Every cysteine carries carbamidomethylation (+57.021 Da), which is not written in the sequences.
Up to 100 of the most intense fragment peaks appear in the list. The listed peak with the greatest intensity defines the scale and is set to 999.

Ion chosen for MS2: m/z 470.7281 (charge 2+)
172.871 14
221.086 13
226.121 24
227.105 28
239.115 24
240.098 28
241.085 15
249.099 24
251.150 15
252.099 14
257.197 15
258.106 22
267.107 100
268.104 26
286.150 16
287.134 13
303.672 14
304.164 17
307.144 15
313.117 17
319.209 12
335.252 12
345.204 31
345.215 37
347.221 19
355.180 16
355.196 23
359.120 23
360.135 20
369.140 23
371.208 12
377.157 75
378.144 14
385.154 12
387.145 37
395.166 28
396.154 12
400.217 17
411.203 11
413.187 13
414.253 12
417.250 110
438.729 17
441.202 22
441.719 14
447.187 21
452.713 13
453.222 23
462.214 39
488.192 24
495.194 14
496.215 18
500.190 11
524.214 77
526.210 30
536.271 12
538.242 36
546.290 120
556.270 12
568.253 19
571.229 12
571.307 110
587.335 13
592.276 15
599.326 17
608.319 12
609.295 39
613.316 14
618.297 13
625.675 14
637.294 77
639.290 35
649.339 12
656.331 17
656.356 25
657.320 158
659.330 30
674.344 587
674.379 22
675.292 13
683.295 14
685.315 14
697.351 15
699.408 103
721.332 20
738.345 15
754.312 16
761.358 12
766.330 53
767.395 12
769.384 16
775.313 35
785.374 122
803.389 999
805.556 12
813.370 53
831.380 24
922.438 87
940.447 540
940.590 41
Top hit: HEQELER (prob. 50%) or HEQEIER (prob. 50%)
The I/L forms fit the peaks equally well.
Observed mass: 939.442 Da
Labelled peaks for the first candidate: y6 803.389, y5 674.344, prec 940.447, y5-NH3 657.320, y6-H2O 785.374, y4 546.290, y3 417.250, b2 267.107, b5 637.294, b4 524.214, b3-H2O 377.157, b6 766.330, a5 609.295, prec-NH3++ 462.214, EQ-H2O internal 240.098, b3 395.166, a2 239.115, b2-H2O 249.099, EQ internal 258.106, a4 496.215, y3-NH3 400.217, y2 304.164, y5-H2O 656.331, y2-H2O 286.150, a6 738.345, b3-NH3 378.144, y2-NH3 287.134

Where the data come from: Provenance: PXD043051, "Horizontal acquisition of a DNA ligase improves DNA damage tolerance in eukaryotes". The sample was sourced from Adineta vaga. Sample conditions: material: whole animal soluble protein extract. For digestion, trypsin was used. The mass spectrometer was timsTOF Pro.